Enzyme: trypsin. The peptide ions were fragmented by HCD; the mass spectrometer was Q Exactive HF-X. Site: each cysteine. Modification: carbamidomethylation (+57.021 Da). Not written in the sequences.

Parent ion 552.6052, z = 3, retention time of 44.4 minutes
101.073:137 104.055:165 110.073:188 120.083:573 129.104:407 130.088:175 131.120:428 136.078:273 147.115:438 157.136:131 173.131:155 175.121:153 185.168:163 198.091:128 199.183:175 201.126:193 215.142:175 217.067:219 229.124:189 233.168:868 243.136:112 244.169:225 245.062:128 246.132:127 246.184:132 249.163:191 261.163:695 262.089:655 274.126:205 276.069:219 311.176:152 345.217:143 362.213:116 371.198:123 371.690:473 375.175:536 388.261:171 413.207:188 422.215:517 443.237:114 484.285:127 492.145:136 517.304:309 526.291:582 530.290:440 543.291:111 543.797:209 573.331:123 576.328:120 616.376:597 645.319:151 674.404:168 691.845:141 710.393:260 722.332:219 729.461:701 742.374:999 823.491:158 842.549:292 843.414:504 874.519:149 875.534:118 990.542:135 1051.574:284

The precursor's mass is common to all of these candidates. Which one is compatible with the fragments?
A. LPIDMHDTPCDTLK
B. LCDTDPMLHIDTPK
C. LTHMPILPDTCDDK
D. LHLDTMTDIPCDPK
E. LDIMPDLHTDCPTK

B, sequence LCDTDPMLHIDTPK. Looking at matched b and y ions, we get 1 for A, 9 for B, 2 for C, 2 for D and 2 for E.

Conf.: 99%
What each peak is: imm M 104.055 | imm H 110.073 | y1-H2O 129.104 | y1-NH3 130.088 | y1 147.115 | y2 244.169 | a2 246.132 | b2 274.126 | y3 345.217 | y9++ 526.291 | y5 573.331 | y12++ 691.845 | y6 710.393 | y9 1051.574
Probable co-eluting peptide: M(+15.99)NLLVEAAVK (2+, m/z 552.32): y2 246.184 | b2 262.089 | b3 375.175 | y4 388.261 | y5 517.304 | y6 616.376 | y7 729.461 | y8 842.549